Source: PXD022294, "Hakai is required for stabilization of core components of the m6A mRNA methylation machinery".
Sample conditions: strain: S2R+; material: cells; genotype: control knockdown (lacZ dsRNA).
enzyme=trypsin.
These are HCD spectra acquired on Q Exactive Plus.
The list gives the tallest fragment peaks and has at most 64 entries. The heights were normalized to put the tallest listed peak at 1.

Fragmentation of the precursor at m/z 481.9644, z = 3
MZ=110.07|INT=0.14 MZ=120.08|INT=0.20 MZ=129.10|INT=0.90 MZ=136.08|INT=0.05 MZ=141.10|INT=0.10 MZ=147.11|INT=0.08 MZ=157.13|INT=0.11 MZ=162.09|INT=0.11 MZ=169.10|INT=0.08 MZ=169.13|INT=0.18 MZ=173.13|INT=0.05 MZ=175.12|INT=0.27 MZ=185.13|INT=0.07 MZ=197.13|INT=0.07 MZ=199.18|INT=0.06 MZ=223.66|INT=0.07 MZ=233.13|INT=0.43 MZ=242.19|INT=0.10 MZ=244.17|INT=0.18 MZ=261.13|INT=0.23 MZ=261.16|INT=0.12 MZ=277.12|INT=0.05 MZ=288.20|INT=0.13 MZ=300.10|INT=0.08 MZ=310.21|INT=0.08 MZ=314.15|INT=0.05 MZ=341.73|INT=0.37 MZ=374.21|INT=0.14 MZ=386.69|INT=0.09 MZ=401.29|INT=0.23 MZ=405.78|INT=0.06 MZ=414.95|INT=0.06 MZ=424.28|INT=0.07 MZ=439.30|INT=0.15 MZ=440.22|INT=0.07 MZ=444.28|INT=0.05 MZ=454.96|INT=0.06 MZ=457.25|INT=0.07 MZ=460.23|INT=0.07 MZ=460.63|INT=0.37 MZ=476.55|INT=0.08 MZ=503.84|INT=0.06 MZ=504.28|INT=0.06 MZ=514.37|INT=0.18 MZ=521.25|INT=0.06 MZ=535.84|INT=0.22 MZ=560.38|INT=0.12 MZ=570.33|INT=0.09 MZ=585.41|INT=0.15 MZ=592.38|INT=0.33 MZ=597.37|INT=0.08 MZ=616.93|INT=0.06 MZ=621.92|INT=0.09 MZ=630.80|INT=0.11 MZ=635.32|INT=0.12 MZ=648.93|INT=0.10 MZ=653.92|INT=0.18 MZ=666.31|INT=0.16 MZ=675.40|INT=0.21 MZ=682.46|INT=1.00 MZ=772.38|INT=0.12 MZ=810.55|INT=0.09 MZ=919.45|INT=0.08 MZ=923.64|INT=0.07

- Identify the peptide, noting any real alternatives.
    M[Oxidation]LLM[Oxidation]LKPALLLR - 99%

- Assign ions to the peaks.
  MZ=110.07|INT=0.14 [?] MZ=120.08|INT=0.20 [?] MZ=129.10|INT=0.90 [?] MZ=136.08|INT=0.05 [?] MZ=141.10|INT=0.10 [int(PA-CO)] MZ=147.11|INT=0.08 [?] MZ=157.13|INT=0.11 [int(AL-CO)] MZ=162.09|INT=0.11 [?] MZ=169.10|INT=0.08 [int(PA)] MZ=169.13|INT=0.18 [?] MZ=173.13|INT=0.05 [?] MZ=175.12|INT=0.27 [y1] MZ=185.13|INT=0.07 [int(AL)] MZ=197.13|INT=0.07 [b2-CH4SO] MZ=199.18|INT=0.06 [?] MZ=223.66|INT=0.07 [?] MZ=233.13|INT=0.43 [a2] MZ=242.19|INT=0.10 [int(LK)] MZ=244.17|INT=0.18 [?] MZ=261.13|INT=0.23 [b2] MZ=261.16|INT=0.12 [?] MZ=277.12|INT=0.05 [?] MZ=288.20|INT=0.13 [y2] MZ=300.10|INT=0.08 [?] MZ=310.21|INT=0.08 [b3-CH4SO] MZ=314.15|INT=0.05 [?] MZ=341.73|INT=0.37 [y6++] MZ=374.21|INT=0.14 [b3] MZ=386.69|INT=0.09 [?] MZ=401.29|INT=0.23 [y3] MZ=405.78|INT=0.06 [y7++] MZ=414.95|INT=0.06 [?] MZ=424.28|INT=0.07 [?] MZ=439.30|INT=0.15 [?] MZ=440.22|INT=0.07 [?] MZ=444.28|INT=0.05 [?] MZ=454.96|INT=0.06 [?] MZ=457.25|INT=0.07 [b8-NH3++] MZ=460.23|INT=0.07 [?] MZ=460.63|INT=0.37 [p-CH4SO+++] MZ=476.55|INT=0.08 [?] MZ=503.84|INT=0.06 [y9-CH4SO++] MZ=504.28|INT=0.06 [?] MZ=514.37|INT=0.18 [y4] MZ=521.25|INT=0.06 [b4] MZ=535.84|INT=0.22 [y9++] MZ=560.38|INT=0.12 [y10-CH4SO++] MZ=570.33|INT=0.09 [b10-NH3++] MZ=585.41|INT=0.15 [y5] MZ=592.38|INT=0.33 [y10++] MZ=597.37|INT=0.08 [?] MZ=616.93|INT=0.06 [y11-CH4SO++] MZ=621.92|INT=0.09 [?] MZ=630.80|INT=0.11 [?] MZ=635.32|INT=0.12 [?] MZ=648.93|INT=0.10 [y11++] MZ=653.92|INT=0.18 [?] MZ=666.31|INT=0.16 [?] MZ=675.40|INT=0.21 [?] MZ=682.46|INT=1.00 [y6] MZ=772.38|INT=0.12 [?] MZ=810.55|INT=0.09 [y7] MZ=919.45|INT=0.08 [?] MZ=923.64|INT=0.07 [y8]